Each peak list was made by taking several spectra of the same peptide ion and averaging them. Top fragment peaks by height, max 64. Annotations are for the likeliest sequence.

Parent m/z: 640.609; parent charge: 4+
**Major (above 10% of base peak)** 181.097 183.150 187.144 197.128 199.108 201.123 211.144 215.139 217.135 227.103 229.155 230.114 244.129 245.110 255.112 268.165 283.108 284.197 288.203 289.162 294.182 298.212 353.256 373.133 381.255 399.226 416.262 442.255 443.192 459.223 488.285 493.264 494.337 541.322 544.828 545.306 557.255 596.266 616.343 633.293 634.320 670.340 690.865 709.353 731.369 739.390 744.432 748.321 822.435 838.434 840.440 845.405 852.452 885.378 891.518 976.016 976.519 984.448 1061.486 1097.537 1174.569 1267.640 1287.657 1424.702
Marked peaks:
  288.203 y2
  416.262 y3
  545.306 y4
  616.343 y5
  731.369 y6
  845.405 y7
  1061.486 y9
  1174.569 y10
  1287.657 y11
  1424.702 y12
  840.440 y15++
  976.016 y18++
  298.212 b3
  399.226 int PTLS
  976.519 y18++ 13C
Proposed sequence: ALLPTLSAIAALHLLSENDAEQLR (confidence 99%)
PTMs: none
Chemical formula: C113H191N31O36
Calculated mass: 2558.4068 Da
Bond coverage: 13 of 23
Order not fixed by the main ion series: A1-L3, P4-L6, S7-I9, A10-L12, S16-E17, L23-R24

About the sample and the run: Biological source: Escherichia coli. The fragments were produced by HCD.